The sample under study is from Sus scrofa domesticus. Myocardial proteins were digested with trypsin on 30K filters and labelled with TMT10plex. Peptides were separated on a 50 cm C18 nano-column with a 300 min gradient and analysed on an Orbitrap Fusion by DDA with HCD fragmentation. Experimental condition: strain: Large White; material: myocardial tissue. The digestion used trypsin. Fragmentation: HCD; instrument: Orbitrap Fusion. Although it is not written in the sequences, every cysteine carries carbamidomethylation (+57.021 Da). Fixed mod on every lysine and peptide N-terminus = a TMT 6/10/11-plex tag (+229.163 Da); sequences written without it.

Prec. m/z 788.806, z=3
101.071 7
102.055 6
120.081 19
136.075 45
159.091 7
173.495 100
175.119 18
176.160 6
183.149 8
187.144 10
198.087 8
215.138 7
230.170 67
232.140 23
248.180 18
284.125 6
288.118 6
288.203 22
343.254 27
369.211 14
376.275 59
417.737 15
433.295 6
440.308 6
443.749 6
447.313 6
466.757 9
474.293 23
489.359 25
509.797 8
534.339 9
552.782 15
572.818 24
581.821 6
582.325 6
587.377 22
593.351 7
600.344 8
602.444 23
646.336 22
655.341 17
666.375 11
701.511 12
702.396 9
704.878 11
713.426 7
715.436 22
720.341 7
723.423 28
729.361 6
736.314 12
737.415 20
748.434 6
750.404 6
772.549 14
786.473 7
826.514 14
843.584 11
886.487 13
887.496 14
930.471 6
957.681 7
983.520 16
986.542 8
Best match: AHVEAPIAGSM[Oxidation]VLAAVLLK
Confidence in the match: 99%
Mods: oxidation on M11 | Molecular formula: C102[13C]8H188N24[15N]2O28S | Share of listed intensity explained: 37% | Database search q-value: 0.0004 | Precursor neutral mass: 2363.396 Da
Fragment annotation:
102.055	Imm-E
230.170	intact tag
369.211	b5²⁺
376.275	y1
417.737	b6²⁺
489.359	y2
509.797	b8²⁺
572.818	b10-H2O²⁺
581.821	b10²⁺
582.325	b10²⁺ iso1
602.444	y3
646.336	b11-H2O²⁺
655.341	b11²⁺
666.375	b4
701.511	y4
704.878	b12²⁺
737.415	b5
772.549	y5
843.584	y6